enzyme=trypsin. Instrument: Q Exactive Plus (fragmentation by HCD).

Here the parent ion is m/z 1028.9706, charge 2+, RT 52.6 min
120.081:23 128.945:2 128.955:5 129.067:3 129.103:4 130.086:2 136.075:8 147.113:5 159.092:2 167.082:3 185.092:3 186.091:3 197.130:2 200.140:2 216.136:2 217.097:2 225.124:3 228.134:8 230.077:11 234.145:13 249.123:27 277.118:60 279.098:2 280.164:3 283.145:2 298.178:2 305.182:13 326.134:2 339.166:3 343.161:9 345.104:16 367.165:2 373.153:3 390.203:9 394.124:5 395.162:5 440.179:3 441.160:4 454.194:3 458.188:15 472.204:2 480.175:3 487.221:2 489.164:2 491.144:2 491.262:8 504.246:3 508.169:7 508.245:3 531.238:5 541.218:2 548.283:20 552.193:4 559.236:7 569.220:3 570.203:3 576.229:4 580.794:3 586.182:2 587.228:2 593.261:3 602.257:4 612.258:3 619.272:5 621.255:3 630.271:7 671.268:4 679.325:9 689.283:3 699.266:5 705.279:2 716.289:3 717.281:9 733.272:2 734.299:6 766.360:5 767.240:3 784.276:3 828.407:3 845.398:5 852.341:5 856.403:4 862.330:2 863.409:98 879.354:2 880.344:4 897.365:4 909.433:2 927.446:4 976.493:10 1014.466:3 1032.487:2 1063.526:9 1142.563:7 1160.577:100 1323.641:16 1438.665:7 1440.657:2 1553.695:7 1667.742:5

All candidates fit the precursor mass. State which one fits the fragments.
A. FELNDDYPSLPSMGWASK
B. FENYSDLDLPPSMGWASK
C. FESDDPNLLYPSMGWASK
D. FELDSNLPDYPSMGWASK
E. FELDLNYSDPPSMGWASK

It is A, FELNDDYPSLPSMGWASK.

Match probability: 0.99
Fragment assignments: 120.081: immonium F, 129.103: y1-H2O, 130.086: y1-NH3, 136.075: immonium Y, 147.113: y1, 159.092: immonium W, 167.082: int PS-H2O, 185.092: int PS, 200.140: int LN-CO, 216.136: y2-H2O, 228.134: int LN, 230.077: int ND, 234.145: y2, 249.123: a2, 277.118: b2, 279.098: int DY, 280.164: int PSL-H2O, 298.178: int PSL, 305.182: y3, 343.161: int LND, 345.104: int NDD, 373.153: int PSMG, 390.203: b3, 394.124: int DDY, 458.188: int LNDD, 472.204: int ELND, 487.221: b4-NH3, 491.262: y4, 504.246: b4, 508.169: int NDDY, 548.283: y5, 559.236: int PSMGW, 580.794: y11++, 619.272: b5, 630.271: int PSMGWA, 679.325: y6, 716.289: b6-H2O, 734.299: b6, 766.360: y7, 845.398: y8-H2O, 863.409: y8, 879.354: b7-H2O, 880.344: b7-NH3, 897.365: b7, 976.493: y9, 1063.526: y10, 1142.563: y11-H2O, 1160.577: y11, 1323.641: y12, 1438.665: y13, 1553.695: y14, 1667.742: y15